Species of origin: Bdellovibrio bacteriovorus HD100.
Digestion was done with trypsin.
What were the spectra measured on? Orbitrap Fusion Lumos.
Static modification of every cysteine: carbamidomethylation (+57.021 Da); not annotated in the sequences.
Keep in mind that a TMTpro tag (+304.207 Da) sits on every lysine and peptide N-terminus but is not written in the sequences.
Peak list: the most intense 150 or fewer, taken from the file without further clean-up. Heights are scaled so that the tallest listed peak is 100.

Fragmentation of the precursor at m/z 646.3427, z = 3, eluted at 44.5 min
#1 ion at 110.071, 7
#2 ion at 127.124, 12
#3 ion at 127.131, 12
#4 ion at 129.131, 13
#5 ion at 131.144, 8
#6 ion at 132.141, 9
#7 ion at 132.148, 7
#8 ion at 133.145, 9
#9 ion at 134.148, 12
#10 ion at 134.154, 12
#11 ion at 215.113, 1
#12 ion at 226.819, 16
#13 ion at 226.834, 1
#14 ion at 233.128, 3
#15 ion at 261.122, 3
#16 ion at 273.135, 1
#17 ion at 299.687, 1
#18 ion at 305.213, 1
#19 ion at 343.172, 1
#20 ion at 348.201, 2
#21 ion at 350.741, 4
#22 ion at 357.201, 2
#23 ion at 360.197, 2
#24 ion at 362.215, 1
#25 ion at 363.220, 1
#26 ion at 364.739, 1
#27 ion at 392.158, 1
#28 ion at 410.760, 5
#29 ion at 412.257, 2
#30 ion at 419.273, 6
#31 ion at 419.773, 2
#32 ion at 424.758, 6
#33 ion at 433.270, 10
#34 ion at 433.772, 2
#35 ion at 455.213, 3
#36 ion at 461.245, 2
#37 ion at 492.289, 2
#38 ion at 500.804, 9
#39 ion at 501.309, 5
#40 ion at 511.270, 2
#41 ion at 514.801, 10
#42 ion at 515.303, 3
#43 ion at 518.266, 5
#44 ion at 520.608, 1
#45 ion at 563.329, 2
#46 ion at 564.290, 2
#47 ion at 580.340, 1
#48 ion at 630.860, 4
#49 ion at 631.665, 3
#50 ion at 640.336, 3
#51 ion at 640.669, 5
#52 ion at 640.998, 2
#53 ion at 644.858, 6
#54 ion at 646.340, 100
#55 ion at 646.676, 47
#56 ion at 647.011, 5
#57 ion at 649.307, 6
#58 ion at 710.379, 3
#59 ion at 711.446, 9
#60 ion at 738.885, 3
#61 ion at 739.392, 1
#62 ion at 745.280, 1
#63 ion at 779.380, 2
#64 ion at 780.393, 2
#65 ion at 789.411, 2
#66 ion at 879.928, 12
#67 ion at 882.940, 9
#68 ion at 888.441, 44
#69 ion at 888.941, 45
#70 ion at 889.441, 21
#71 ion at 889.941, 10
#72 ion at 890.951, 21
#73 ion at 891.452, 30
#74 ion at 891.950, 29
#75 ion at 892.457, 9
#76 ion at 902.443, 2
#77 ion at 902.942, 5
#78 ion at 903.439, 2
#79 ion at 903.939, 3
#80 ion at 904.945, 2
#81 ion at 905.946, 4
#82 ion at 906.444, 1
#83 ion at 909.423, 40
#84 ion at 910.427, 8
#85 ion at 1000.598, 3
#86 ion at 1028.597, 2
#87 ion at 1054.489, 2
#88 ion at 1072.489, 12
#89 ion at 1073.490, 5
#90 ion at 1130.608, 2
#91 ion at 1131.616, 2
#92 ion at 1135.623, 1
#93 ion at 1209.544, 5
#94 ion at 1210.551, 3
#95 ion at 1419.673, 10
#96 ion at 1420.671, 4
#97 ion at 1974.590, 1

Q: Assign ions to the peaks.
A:
* 360.197 = y4
* 461.245 = y5 +T
* 518.266 = y6 +G
* 649.307 = y7 +M
* 909.423 = y9 +PY
* 455.213 = y9²⁺
* 1072.489 = y10 +Y
* 1209.544 = y11 +H
* 1419.673 = y13 +PL
* 364.739 = b4²⁺
* 433.270 = b5²⁺ +H
* 1028.597 = b6 +Y
* 514.801 = b6²⁺
* 563.329 = b7²⁺ +P
* 710.379 = b9²⁺ +YM
* 738.885 = b10²⁺ +G
* 789.411 = b11²⁺ +T
* 215.113 = y2-NH3
* 343.172 = y4-NH3
* 1054.489 = y10-H2O
* 779.380 = y14-H2O²⁺
* 299.687 = b3-NH3²⁺
* 711.446 = b4-NH3
* 424.758 = b5-NH3²⁺
* 1000.598 = a6
* 640.336 = prec-H2O³⁺
* 640.669 = prec-NH3³⁺
* 646.340 = prec³⁺
* 233.128 = internal YP-CO
* 261.122 = internal YP
* 348.201 = internal PLH
* 110.071 = imm. H
* 305.213 = whole tag
* 127.124 = reporter
* 127.131 = reporter
* 129.131 = reporter
* 131.144 = reporter
* 132.141 = reporter
* 132.148 = reporter
* 133.145 = reporter
* 134.148 = reporter
* 134.154 = reporter
* 433.772 = b5²⁺ 13C
* 515.303 = b6²⁺ 13C
* 640.998 = prec-NH3³⁺ 13C
* 646.676 = prec³⁺ 13C
* 647.011 = prec³⁺ 13C2
* 739.392 = b10²⁺ 13C
* 910.427 = y9 13C
* 1073.490 = y10 13C
* 1210.551 = y11 13C
* 1420.671 = y13 13C

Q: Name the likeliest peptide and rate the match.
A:
#1 GRPLHYPYMGTGAGR - firm, 99%

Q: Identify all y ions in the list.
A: y4, y5, y6, y7, y9, y10, y11 and y13.

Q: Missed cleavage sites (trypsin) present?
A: No missed cleavages.

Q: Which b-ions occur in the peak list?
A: b4, b5, b6, b7, b9, b10 and b11.